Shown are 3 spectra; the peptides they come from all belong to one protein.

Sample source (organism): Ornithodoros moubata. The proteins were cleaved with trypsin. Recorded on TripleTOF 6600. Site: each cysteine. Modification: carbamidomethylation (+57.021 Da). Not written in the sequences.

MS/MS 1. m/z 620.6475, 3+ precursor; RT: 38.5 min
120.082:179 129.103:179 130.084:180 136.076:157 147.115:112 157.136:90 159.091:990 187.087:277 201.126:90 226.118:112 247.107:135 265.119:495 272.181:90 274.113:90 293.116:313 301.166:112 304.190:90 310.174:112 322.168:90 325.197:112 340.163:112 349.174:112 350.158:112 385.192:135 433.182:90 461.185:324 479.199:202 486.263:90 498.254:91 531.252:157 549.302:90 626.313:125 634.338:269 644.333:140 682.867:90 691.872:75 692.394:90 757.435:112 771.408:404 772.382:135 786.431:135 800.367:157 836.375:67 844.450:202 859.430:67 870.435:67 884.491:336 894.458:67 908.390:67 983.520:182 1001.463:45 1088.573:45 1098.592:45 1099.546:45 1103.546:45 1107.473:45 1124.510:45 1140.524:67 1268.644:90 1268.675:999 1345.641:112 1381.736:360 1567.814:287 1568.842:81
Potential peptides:
- EYWLGNNVLHALTSDK, near certain, 99%
Assignments:
120.082 179 none
129.103 179 y1-18
130.084 180 y1-17
136.076 157 imm Y
147.115 112 y1
157.136 90 none
159.091 990 imm W
187.087 277 none
201.126 90 none
226.118 112 none
247.107 135 none
265.119 495 a2
272.181 90 none
274.113 90 none
293.116 313 b2
301.166 112 none
304.190 90 none
310.174 112 none
322.168 90 none
325.197 112 none
340.163 112 none
349.174 112 y3
350.158 112 none
385.192 135 none
433.182 90 y4-17
461.185 324 b3-18
479.199 202 b3
486.263 90 none
498.254 91 none
531.252 157 none
549.302 90 y10^2
626.313 125 y12-17^2
634.338 269 y6
644.333 140 none
682.867 90 y13-17^2
691.872 75 none
692.394 90 none
757.435 112 none
771.408 404 y7
772.382 135 none
786.431 135 none
800.367 157 none
836.375 67 none
844.450 202 none
859.430 67 none
870.435 67 none
884.491 336 y8
894.458 67 none
908.390 67 none
983.520 182 y9
1001.463 45 none
1088.573 45 none
1098.592 45 none
1099.546 45 none
1103.546 45 none
1107.473 45 none
1124.510 45 none
1140.524 67 none
1268.644 90 y12
1268.675 999 none
1345.641 112 none
1381.736 360 y13
1567.814 287 y14
1568.842 81 y14 iso1

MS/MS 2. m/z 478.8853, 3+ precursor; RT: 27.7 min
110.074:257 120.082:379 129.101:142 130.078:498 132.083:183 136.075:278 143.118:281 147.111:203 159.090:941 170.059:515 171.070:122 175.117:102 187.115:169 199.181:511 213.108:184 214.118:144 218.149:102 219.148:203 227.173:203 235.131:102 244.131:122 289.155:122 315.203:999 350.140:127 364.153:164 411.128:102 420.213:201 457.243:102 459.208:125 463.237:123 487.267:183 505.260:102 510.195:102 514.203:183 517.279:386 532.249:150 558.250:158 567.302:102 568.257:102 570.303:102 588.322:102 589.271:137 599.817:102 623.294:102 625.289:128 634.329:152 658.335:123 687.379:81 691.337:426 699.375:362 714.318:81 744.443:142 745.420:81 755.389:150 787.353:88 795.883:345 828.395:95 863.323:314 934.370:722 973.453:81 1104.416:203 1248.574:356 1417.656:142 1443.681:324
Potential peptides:
- WADYAHGFGDPAK, near certain, 99%
Assignments:
110.074 257 imm H
120.082 379 imm F
129.101 142 y1-18
130.078 498 none
132.083 183 none
136.075 278 imm Y
143.118 281 none
147.111 203 y1
159.090 941 imm W
170.059 515 none
171.070 122 none
175.117 102 none
187.115 169 none
199.181 511 none
213.108 184 none
214.118 144 none
218.149 102 y2
219.148 203 none
227.173 203 none
235.131 102 y5-18^2
244.131 122 y5^2
289.155 122 none
315.203 999 y3
350.140 127 internal-ADY
364.153 164 none
411.128 102 none
420.213 201 none
457.243 102 none
459.208 125 none
463.237 123 none
487.267 183 y5
505.260 102 none
510.195 102 none
514.203 183 none
517.279 386 none
532.249 150 none
558.250 158 none
567.302 102 none
568.257 102 none
570.303 102 none
588.322 102 none
589.271 137 y11^2
599.817 102 none
623.294 102 none
625.289 128 none
634.329 152 y6
658.335 123 none
687.379 81 none
691.337 426 y7
699.375 362 none
714.318 81 none
744.443 142 none
745.420 81 none
755.389 150 none
787.353 88 none
795.883 345 none
828.395 95 y8
863.323 314 none
934.370 722 none
973.453 81 none
1104.416 203 none
1248.574 356 y12
1417.656 142 none
1443.681 324 none

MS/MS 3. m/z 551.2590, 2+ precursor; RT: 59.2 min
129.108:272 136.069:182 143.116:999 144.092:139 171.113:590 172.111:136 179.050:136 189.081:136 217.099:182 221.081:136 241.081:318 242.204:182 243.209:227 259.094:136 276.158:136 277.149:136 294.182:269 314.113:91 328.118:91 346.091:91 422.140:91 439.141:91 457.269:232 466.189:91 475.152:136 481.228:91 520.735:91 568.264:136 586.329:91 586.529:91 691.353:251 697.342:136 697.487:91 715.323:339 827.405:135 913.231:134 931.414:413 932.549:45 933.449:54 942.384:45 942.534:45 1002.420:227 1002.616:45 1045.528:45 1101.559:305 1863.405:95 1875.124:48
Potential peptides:
- VASEEEYFK, near certain, 99%
Assignments:
129.108 272 none
136.069 182 none
143.116 999 a2
144.092 139 none
171.113 590 b2
172.111 136 none
179.050 136 none
189.081 136 none
217.099 182 none
221.081 136 none
241.081 318 internal-EE-18
242.204 182 none
243.209 227 none
259.094 136 internal-EE
276.158 136 none
277.149 136 y2-17
294.182 269 y2
314.113 91 none
328.118 91 none
346.091 91 none
422.140 91 none
439.141 91 none
457.269 232 none
466.189 91 y7^2
475.152 136 none
481.228 91 none
520.735 91 none
568.264 136 y4-18
586.329 91 none
586.529 91 none
691.353 251 none
697.342 136 y5-18
697.487 91 none
715.323 339 y5
827.405 135 none
913.231 134 none
931.414 413 y7
932.549 45 none
933.449 54 none
942.384 45 none
942.534 45 none
1002.420 227 y8
1002.616 45 none
1045.528 45 none
1101.559 305 none
1863.405 95 none
1875.124 48 none

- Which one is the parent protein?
  Dorin M (Q7YXM0).

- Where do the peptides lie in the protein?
  WADYAHGFGDPAK (109-121), EYWLGNNVLHALTSDK (122-137), VASEEEYFK (162-170).

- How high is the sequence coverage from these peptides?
  Coverage: 38 of 279 residues, 14%.